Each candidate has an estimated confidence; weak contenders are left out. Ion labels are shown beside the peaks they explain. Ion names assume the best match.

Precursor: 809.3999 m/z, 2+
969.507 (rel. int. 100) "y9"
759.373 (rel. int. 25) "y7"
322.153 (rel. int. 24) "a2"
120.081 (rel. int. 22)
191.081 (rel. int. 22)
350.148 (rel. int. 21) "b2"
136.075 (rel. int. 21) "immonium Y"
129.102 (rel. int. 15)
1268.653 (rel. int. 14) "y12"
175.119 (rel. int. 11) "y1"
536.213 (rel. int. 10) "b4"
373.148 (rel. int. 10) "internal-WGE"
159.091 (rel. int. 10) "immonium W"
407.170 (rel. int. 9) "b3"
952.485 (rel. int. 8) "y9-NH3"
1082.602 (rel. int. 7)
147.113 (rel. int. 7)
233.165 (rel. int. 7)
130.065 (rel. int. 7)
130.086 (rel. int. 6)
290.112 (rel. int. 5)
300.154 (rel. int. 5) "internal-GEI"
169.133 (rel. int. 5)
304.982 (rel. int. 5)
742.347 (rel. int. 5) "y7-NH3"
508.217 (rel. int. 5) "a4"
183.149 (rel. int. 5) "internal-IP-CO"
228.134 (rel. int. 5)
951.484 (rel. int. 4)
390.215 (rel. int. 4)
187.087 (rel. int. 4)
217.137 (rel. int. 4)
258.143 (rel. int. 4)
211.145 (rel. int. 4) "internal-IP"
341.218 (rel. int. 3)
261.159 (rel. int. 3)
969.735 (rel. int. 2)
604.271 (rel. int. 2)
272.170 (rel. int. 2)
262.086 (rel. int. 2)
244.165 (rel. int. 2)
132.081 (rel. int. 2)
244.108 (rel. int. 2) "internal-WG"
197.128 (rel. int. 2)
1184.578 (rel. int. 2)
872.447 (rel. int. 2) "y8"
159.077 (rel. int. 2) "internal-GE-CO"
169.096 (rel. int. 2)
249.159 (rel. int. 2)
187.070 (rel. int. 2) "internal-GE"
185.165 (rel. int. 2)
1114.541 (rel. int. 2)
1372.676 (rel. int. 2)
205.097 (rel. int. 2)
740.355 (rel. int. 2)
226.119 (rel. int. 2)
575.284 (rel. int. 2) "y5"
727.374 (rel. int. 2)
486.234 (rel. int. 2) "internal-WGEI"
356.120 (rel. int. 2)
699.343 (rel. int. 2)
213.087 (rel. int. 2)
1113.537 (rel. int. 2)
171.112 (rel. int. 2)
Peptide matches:
  YWGEIPIPSGQTNR (confidence 0.99)
Elemental formula: C73H108N20O22; Calculated mass: 1616.7947 Da; Error: -5.8 ppm; Bond coverage: 8 of 13; Precursor neutral mass: 1616.785 Da; Residues whose order the peaks leave open: Y1-W2, P8-S9, G10-N13

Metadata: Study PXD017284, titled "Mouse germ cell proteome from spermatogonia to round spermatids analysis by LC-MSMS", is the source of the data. Sample from Mus musculus. The sample: material: male germ cells; fraction: fraction 4. Proteolysis: trypsin. Mass spectrometer Q Exactive HF, fragmentation HCD.